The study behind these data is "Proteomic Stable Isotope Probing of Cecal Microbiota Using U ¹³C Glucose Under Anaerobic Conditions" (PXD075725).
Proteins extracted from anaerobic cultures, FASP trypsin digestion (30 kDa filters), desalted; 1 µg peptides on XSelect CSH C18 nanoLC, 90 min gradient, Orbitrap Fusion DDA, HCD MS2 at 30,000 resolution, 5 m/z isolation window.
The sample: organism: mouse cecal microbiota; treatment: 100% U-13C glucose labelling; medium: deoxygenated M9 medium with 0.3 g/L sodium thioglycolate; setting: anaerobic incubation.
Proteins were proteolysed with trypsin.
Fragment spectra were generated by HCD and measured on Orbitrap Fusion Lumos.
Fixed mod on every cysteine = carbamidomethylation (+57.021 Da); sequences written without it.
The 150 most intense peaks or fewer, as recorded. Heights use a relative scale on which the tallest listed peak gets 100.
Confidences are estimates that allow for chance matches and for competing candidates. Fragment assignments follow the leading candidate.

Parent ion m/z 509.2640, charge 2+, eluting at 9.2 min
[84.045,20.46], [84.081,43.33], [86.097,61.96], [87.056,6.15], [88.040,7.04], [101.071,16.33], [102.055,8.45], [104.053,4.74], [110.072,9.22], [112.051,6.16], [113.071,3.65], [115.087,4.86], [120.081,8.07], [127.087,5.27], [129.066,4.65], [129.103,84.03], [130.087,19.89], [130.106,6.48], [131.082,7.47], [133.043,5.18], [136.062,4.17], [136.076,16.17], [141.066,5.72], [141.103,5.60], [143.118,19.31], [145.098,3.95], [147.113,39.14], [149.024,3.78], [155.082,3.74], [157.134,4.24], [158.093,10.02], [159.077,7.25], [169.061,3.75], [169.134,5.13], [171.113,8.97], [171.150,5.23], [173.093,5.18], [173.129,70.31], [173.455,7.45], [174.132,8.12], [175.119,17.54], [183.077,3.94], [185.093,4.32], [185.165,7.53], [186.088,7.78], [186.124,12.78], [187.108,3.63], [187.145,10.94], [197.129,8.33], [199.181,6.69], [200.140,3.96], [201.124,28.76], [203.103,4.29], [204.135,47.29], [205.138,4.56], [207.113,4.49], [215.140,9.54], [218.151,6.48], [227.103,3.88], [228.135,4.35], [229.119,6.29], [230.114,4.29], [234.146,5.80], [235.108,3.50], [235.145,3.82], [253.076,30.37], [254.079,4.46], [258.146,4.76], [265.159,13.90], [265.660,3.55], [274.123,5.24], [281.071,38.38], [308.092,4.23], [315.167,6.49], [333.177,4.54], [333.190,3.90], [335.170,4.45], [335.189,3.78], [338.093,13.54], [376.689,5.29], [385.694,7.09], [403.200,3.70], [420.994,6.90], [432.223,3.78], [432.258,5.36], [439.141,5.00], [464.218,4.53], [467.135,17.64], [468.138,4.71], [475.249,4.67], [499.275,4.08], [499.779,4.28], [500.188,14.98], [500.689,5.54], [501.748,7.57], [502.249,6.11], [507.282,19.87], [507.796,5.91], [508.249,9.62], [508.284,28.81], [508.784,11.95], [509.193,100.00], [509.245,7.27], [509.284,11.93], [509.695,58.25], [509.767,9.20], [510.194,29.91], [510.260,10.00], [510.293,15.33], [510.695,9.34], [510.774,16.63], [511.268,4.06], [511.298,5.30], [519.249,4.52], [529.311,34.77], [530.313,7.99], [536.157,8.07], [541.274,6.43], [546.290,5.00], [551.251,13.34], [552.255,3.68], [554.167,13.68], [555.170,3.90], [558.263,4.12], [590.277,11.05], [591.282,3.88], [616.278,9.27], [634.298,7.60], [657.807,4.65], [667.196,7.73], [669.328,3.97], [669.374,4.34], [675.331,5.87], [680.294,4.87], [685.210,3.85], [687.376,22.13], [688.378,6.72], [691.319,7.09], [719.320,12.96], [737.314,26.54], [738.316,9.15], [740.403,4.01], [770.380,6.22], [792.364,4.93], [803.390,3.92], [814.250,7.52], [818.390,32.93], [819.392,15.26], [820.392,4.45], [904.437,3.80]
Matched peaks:
| m/z | ion |
|---|---|
| 147.113 | y(1) |
| 218.151 | y(2) |
| 475.249 | y(5) |
| 546.290 | y(6) |
| 675.331 | y(7) |
| 803.390 | y(8) |
| 904.437 | y(9) |
| 215.140 | b(2) |
| 129.103 | y(1)-H2O |
| 130.087 | y(1)-NH3 |
| 200.140 | y(2)-H2O |
| 201.124 | y(2)-NH3 |
| 197.129 | b(2)-H2O |
| 187.145 | a(2) |
| 84.045 | imm E-H2O |
| 84.081 | imm K-NH3 |
| 86.097 | imm L/I |
| 88.040 | imm D |
| 101.071 | imm Q |
| 102.055 | imm E |
| 130.106 | y(1)-H2O isotope |
Match: ITQEAADAAK (99%)
Elemental formula: C42H72N12O17
Calculated mass: 1016.5138 Da
Mass error: -0.4 ppm
Intensity explained: 23%
Cleavages seen: 7 of 9